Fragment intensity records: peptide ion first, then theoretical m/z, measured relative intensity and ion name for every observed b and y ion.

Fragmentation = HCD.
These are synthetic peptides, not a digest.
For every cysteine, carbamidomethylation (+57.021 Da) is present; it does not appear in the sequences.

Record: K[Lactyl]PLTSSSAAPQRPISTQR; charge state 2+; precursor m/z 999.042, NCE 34
1822.966;16 "b17"
1586.824;6 "y15"
1485.777;6 "y14"
1398.745;5 "y13"
1311.713;6 "y12"
1296.691;18 "b12"
1224.681;4 "y11"
1153.644;7 "y10"
1082.607;10 "y9"
915.478;17 "b9"
898.984;49 "y17^2"
857.495;6 "y7"
850.458;11 "y16^2"
844.441;8 "b8"
793.916;9 "y15^2"
743.392;12 "y14^2"
701.394;76 "y6"
699.876;8 "y13^2"
656.360;11 "y12^2"
612.844;7 "y11^2"
599.340;4 "b5"
577.325;7 "y10^2"
541.807;10 "y9^2"
512.308;14 "b4"
491.257;12 "y4"
411.260;100 "b3"
404.225;7 "y3"
303.178;7 "y2"
298.176;34 "b2"
175.119;63 "y1"

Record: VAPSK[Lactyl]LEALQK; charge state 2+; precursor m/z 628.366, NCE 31
1156.657;3 "y10"
1109.620;1 "b10"
1085.620;18 "y9"
988.567;16 "y8"
901.535;7 "y7"
868.477;1 "b8"
797.440;1 "b7"
701.419;10 "y6"
588.335;14 "y5"
578.832;4 "y10^2"
555.314;2 "b5"
543.314;100 "y9^2"
494.787;2 "y8^2"
459.293;8 "y4"
451.271;2 "y7^2"
434.742;1 "b8^2"
399.224;11 "b7^2"
388.255;4 "y3"
278.160;3 "b5^2"
275.171;2 "y2"
268.166;1 "b3"
171.113;48 "b2"
147.113;18 "y1"

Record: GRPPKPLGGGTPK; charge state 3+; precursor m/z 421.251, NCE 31
1018.579;1 "b11"
854.509;4 "y9"
726.414;36 "y8"
629.362;30 "y7"
558.320;3 "b12^2"
536.330;79 "b5"
524.811;5 "y11^2"
516.278;75 "y6"
509.793;30 "b11^2"
459.269;7 "b10^2"
427.758;3 "y9^2"
402.248;4 "b8^2"
373.737;21 "b7^2"
363.711;100 "y8^2"
345.213;3 "y3"
317.195;45 "b6^2"
311.183;24 "b3"
268.669;10 "b5^2"
244.166;67 "y2"
214.130;33 "b2"
147.113;14 "y1"

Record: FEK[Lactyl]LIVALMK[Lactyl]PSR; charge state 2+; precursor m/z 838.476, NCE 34
1399.834;9 "y11"
1199.718;45 "y10"
1086.634;82 "y9"
973.550;100 "y8"
874.482;70 "y7"
873.508;2 "b7"
803.444;29 "y6"
802.471;2 "b6"
703.403;6 "b5"
690.360;27 "y5"
590.318;21 "b4"
559.320;20 "b9^2"
559.320;20 "y4"
477.234;85 "b3"
359.204;31 "y3"
277.118;10 "b2"
175.119;18 "y1"

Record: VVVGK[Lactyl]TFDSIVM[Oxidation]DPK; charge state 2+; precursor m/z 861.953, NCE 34
1524.761;8 "y13"
1425.693;22 "y12"
1368.672;4 "y11"
1168.555;45 "y10"
1067.508;34 "y9"
1005.525;5 "b9"
920.439;29 "y8"
805.412;21 "y7"
718.380;5 "y6"
656.398;3 "b6"
605.296;29 "y5"
555.350;5 "b5"
506.228;24 "y4"
403.210;5 "y7^2"
359.193;31 "y3"
355.234;6 "b4"
298.213;9 "b3"
244.166;86 "y2"
199.144;100 "b2"
147.113;13 "y1"

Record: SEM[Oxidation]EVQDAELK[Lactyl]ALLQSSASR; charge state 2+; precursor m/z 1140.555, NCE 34
1688.881;65 "y15"
1560.823;75 "y14"
1445.796;58 "y13"
1374.759;40 "y12"
1245.716;52 "y11"
1132.632;100 "y10"
932.516;79 "y9"
861.479;73 "y8"
748.395;46 "y7"
635.311;66 "y6"
592.228;29 "b5"
507.252;66 "y5"
493.160;65 "b4"
420.220;32 "y4"
364.117;31 "b3"
175.119;92 "y1"

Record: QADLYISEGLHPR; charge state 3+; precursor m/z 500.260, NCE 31
1184.642;1 "y10"
1071.558;6 "y9"
977.457;2 "b9"
908.495;16 "y8"
795.411;100 "y7"
791.393;1 "b7"
708.379;25 "y6"
704.361;1 "b6"
685.857;1 "y12^2"
650.338;2 "y11^2"
592.825;3 "y10^2"
591.277;6 "b5"
579.336;64 "y5"
536.283;23 "y9^2"
522.315;16 "y4"
454.751;22 "y8^2"
428.214;8 "b4"
409.231;36 "y3"
398.209;43 "y7^2"
354.693;6 "y6^2"
315.130;4 "b3"
290.172;18 "y5^2"
272.172;63 "y2"
261.661;5 "y4^2"
205.119;10 "y3^2"
200.103;9 "b2"
175.119;20 "y1"